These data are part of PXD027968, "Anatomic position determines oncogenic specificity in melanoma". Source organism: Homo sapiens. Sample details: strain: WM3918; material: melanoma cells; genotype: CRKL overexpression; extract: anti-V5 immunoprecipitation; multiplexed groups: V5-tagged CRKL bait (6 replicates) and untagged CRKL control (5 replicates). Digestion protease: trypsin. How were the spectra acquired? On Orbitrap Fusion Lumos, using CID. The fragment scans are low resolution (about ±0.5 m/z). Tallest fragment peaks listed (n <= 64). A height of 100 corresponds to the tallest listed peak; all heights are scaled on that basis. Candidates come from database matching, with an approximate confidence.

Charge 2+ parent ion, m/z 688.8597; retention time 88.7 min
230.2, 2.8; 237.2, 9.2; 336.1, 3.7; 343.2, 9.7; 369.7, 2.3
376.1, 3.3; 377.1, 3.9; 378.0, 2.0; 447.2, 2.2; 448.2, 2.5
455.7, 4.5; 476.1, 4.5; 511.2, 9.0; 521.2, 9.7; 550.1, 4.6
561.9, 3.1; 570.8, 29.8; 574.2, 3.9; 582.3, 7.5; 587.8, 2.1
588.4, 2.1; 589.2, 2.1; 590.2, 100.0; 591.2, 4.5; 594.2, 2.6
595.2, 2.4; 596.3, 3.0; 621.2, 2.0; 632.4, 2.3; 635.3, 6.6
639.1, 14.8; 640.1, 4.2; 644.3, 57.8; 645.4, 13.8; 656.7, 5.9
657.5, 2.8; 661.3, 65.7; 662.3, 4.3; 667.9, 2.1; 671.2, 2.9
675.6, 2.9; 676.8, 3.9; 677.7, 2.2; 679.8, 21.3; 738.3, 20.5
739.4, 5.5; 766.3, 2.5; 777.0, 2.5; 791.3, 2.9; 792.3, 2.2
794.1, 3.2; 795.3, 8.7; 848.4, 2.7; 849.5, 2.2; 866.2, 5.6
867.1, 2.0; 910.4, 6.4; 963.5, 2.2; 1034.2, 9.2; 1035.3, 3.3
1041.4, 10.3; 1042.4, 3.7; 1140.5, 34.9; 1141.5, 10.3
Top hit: (+229.16)-LPAAGVGDMVM(+15.99)A 0.99
Elemental formula: C56[13C]4H102N13[15N]O18S2
Precursor mass error: +0.4 ppm
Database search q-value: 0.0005
From protein: Large ribosomal subunit protein uL14 (RPL23, P62829)
Protein's organism: Homo sapiens
Specificity: one end was not made by the enzyme
Order taken from the database: P2-A3, A4-V6, G7-D8, M11-A12
Interpreted peaks: y2 237.2 | y3 336.1 | y6 639.1 | y9 866.2 | y11 1034.2 | b1 343.2 | b3 511.2 | b8 910.4 | b9 1041.4 | b10 1140.5 | y9-H2O 848.4 | y7 or b6 738.3 | y8 or b7 795.3 | precursor-H2O++ 679.8 | y6 13C 640.1 | y9 13C 867.1 | y11 13C 1035.3 | b9 13C 1042.4 | b10 13C 1141.5